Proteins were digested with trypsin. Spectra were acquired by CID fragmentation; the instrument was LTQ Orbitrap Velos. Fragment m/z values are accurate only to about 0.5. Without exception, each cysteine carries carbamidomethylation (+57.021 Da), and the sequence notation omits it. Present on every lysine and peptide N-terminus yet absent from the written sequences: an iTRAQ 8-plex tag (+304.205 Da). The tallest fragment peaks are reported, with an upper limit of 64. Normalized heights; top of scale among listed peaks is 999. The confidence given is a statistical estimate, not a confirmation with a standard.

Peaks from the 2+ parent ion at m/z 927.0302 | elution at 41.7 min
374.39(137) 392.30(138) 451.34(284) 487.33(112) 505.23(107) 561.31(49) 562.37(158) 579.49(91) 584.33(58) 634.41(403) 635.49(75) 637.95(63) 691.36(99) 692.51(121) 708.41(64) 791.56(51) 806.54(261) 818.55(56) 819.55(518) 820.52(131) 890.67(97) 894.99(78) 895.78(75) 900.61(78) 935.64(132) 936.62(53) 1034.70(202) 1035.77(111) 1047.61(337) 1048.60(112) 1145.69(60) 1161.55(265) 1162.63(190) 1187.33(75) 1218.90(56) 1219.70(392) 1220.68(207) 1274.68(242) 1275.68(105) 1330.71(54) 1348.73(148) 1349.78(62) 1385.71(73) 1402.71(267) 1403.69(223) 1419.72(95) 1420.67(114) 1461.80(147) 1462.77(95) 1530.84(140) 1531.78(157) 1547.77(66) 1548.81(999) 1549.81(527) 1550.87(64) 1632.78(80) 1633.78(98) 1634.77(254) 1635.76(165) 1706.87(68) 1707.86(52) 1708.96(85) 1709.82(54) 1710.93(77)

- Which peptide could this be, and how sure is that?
  SLEGQVENLQK 0.99

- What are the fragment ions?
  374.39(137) [?] 392.30(138) [b1] 451.34(284) [y1] 487.33(112) [b2-H2O] 505.23(107) [b2] 561.31(49) [y2-H2O] 562.37(158) [y2-NH3] 579.49(91) [y2] 584.33(58) [?] 634.41(403) [b3] 635.49(75) [b3 isotope] 637.95(63) [?] 691.36(99) [b4] 692.51(121) [y3] 708.41(64) [?] 791.56(51) [a5] 806.54(261) [y4] 818.55(56) [?] 819.55(518) [b5] 820.52(131) [b5 isotope] 890.67(97) [?] 894.99(78) [?] 895.78(75) [?] 900.61(78) [b6-H2O] 935.64(132) [y5] 936.62(53) [y5 isotope] 1034.70(202) [y6] 1035.77(111) [y6 isotope] 1047.61(337) [b7] 1048.60(112) [b7 isotope] 1145.69(60) [y7-NH3] 1161.55(265) [b8] 1162.63(190) [?] 1187.33(75) [?] 1218.90(56) [?] 1219.70(392) [y8] 1220.68(207) [y8 isotope] 1274.68(242) [b9] 1275.68(105) [b9 isotope] 1330.71(54) [y9-H2O] 1348.73(148) [y9] 1349.78(62) [y9 isotope] 1385.71(73) [b10-NH3] 1402.71(267) [b10] 1403.69(223) [b10 isotope] 1419.72(95) [?] 1420.67(114) [?] 1461.80(147) [y10] 1462.77(95) [y10 isotope] 1530.84(140) [?] 1531.78(157) [?] 1547.77(66) [?] 1548.81(999) [?] 1549.81(527) [?] 1550.87(64) [?] 1632.78(80) [?] 1633.78(98) [?] 1634.77(254) [?] 1635.76(165) [?] 1706.87(68) [?] 1707.86(52) [?] 1708.96(85) [?] 1709.82(54) [?] 1710.93(77) [?]